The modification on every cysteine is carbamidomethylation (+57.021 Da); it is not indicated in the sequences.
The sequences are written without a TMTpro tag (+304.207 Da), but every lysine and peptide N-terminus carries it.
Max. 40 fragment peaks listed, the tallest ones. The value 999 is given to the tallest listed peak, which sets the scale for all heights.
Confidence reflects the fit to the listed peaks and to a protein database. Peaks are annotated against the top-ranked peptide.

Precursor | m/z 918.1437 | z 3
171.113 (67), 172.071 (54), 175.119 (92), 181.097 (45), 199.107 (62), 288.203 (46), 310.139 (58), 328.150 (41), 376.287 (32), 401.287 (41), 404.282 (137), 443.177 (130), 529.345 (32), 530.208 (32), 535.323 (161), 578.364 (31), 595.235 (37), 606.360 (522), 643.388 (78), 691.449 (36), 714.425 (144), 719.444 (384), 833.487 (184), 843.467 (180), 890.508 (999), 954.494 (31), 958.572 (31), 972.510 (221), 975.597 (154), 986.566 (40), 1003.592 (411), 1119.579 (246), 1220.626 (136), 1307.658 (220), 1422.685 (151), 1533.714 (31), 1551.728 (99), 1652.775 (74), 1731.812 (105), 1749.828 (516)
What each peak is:
* 175.119 = y1
* 288.203 = y2
* 401.287 = y3
* 529.345 = y4
* 643.388 = y5
* 714.425 = y6
* 843.467 = y7
* 972.510 = y8
* 1119.579 = y9
* 1220.626 = y10
* 1307.658 = y11
* 1422.685 = y12
* 1551.728 = y13
* 1652.775 = y14
* 1749.828 = y15
* 404.282 = b1
* 535.323 = b2
* 606.360 = b3
* 719.444 = b4
* 833.487 = b5
* 890.508 = b6
* 1003.592 = b7
* 954.494 = y8-H2O
* 1533.714 = y13-H2O
* 1731.812 = y15-H2O
* 986.566 = b7-NH3
* 376.287 = a1
* 578.364 = a3
* 691.449 = a4
* 975.597 = a7
* 171.113 = GI internal
* 172.071 = NG internal
* 181.097 = PT-H2O internal
* 199.107 = PT internal
* 310.139 = PTE-H2O internal
* 328.150 = PTE internal
* 443.177 = PTED internal
* 530.208 = PTEDS internal
Candidates:
1. VMAINGIPTEDSTFEEANQLLR, firm, 99%
PTMs: only the fixed ones | Elemental formula: C113[13C]7H195N29[15N]2O40S | Backbone bonds with an ion: 21 of 21 | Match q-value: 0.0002 | Source protein: Glutamate receptor-interacting protein 1 (Grip1, P97879) | Location: 523-544 | Precursor neutral mass: 2751.409 Da

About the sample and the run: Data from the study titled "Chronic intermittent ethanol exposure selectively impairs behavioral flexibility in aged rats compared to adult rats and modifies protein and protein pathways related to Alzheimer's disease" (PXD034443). Sample species: Rattus norvegicus. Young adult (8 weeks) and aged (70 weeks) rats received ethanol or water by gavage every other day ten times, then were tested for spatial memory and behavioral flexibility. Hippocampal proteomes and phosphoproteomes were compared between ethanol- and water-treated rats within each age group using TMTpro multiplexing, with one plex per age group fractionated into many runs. The sample: material: hippocampus; time: aged (70 weeks old at start); tmt mix: ethanol gavage and water gavage rats; fraction: 23. The protease used was trypsin. Instrument of acquisition: Q Exactive HF.